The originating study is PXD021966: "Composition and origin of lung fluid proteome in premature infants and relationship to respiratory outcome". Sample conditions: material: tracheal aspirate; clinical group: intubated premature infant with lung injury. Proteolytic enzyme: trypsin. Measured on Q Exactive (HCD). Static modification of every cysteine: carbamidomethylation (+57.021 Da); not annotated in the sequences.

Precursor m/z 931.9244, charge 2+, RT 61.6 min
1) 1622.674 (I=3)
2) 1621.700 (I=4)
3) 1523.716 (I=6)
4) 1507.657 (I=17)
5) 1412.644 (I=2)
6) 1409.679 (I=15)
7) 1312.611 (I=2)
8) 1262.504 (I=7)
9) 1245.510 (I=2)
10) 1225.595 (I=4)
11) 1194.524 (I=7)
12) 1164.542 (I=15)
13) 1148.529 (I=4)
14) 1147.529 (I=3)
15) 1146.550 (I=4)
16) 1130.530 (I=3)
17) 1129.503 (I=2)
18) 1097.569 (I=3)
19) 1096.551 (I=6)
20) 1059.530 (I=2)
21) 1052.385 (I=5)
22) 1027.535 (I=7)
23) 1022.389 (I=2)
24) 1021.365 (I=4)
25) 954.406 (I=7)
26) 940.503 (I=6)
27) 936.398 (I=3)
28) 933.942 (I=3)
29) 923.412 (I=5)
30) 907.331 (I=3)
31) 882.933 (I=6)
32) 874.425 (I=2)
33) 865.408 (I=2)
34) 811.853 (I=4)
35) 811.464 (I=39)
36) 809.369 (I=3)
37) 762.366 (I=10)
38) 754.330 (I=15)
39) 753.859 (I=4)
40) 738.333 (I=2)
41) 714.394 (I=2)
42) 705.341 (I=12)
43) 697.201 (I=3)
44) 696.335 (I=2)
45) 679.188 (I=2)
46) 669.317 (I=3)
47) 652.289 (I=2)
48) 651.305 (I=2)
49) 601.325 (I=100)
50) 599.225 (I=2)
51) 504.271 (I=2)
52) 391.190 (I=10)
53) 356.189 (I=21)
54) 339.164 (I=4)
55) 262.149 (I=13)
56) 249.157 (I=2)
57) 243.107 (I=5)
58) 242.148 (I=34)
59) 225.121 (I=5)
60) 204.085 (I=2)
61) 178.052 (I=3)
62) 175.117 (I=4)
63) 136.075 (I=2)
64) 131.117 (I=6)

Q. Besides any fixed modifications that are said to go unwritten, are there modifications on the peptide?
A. Yes, this peptide has phosphorylation on S7.

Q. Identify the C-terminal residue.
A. Arginine [R].

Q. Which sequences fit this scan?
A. LQNPSES[Phospho]SEPIPLESR [secure]

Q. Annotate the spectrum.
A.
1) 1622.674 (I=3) none
2) 1621.700 (I=4) y_14
3) 1523.716 (I=6) y_14-98
4) 1507.657 (I=17) y_13
5) 1412.644 (I=2) none
6) 1409.679 (I=15) y_13-98
7) 1312.611 (I=2) none
8) 1262.504 (I=7) none
9) 1245.510 (I=2) none
10) 1225.595 (I=4) y_11-98
11) 1194.524 (I=7) y_10
12) 1164.542 (I=15) b_11-98
13) 1148.529 (I=4) none
14) 1147.529 (I=3) none
15) 1146.550 (I=4) none
16) 1130.530 (I=3) none
17) 1129.503 (I=2) none
18) 1097.569 (I=3) none
19) 1096.551 (I=6) y_10-98
20) 1059.530 (I=2) none
21) 1052.385 (I=5) b_9
22) 1027.535 (I=7) y_9
23) 1022.389 (I=2) none
24) 1021.365 (I=4) none
25) 954.406 (I=7) b_9-98
26) 940.503 (I=6) y_8
27) 936.398 (I=3) none
28) 933.942 (I=3) none
29) 923.412 (I=5) precursor-17^2
30) 907.331 (I=3) none
31) 882.933 (I=6) precursor-98^2
32) 874.425 (I=2) none
33) 865.408 (I=2) none
34) 811.853 (I=4) none
35) 811.464 (I=39) y_7
36) 809.369 (I=3) none
37) 762.366 (I=10) y_14-98^2
38) 754.330 (I=15) y_13^2
39) 753.859 (I=4) none
40) 738.333 (I=2) b_7-98
41) 714.394 (I=2) none
42) 705.341 (I=12) y_13-98^2
43) 697.201 (I=3) internal PSES[Phospho]SE
44) 696.335 (I=2) none
45) 679.188 (I=2) none
46) 669.317 (I=3) b_6
47) 652.289 (I=2) b_6-17
48) 651.305 (I=2) b_6-18
49) 601.325 (I=100) y_5
50) 599.225 (I=2) none
51) 504.271 (I=2) y_4
52) 391.190 (I=10) y_3
53) 356.189 (I=21) b_3
54) 339.164 (I=4) b_3-17
55) 262.149 (I=13) y_2
56) 249.157 (I=2) none
57) 243.107 (I=5) internal QN
58) 242.148 (I=34) b_2
59) 225.121 (I=5) b_2-17
60) 204.085 (I=2) none
61) 178.052 (I=3) none
62) 175.117 (I=4) y_1
63) 136.075 (I=2) none
64) 131.117 (I=6) none

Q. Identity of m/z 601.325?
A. The peak at m/z 601.325 is assigned to y_5, which represents the last 5 residues (PLESR), charge 1+.